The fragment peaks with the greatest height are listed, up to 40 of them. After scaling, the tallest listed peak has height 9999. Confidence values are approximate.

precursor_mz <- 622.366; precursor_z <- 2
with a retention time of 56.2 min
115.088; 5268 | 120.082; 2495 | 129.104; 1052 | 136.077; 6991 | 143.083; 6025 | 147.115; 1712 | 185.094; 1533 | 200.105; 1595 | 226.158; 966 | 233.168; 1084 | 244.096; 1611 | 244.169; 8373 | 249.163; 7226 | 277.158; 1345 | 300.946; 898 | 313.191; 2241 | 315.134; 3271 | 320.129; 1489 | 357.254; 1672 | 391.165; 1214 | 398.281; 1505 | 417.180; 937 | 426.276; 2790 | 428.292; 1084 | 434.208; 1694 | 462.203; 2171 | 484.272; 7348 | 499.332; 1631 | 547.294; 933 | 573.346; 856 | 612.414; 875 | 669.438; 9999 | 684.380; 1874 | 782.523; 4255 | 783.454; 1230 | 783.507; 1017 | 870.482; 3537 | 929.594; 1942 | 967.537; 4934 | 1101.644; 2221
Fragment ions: 147.115 y1+ +K, 244.169 y2+ +P, 357.254 y3+ +L, 428.292 y4+ +A, 499.332 y5+ +A, 612.414 y6+ +L, 669.438 y7+ +G, 782.523 y8+ +I, 929.594 y9+ +F, 1101.644 y11+ +GD, 143.083 b2+ +AA, 200.105 b3+ +G, 315.134 b4+ +D, 462.203 b5+ +F, 129.104 y1-H2O+, 226.158 y2-H2O+, 115.088 a2+, 434.208 a5+, 244.096 AGD internal, 313.191 GLAA internal, 320.129 GDF internal, 391.165 AGDF internal, 120.082 imm F
Ranked matches: {"AAGDFIGLAALPK": 0.99}
Mods: none | Formula: C58H94N14O16 | Cleavages seen: 11 of 12 | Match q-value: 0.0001 | Protein: Small ribosomal subunit protein uS14 (rpsN, A0AB35FWS2) | Taxon: Leuconostoc gelidum | Order not fixed by the main ion series: none
Likely interfering peptide: LYPSVFNLYK (2+), giving 277.158 b2+, 684.380 y5+, 783.454 y6+, 870.482 y7+, 967.537 y8+

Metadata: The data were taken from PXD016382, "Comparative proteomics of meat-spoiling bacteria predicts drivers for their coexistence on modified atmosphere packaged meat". Experimental condition: material: bacterial cells; medium: meat simulation medium; time: exponential growth phase. Protease for the digest: trypsin. The mass spectrometer used was Q Exactive HF-X, with HCD as the fragmentation method.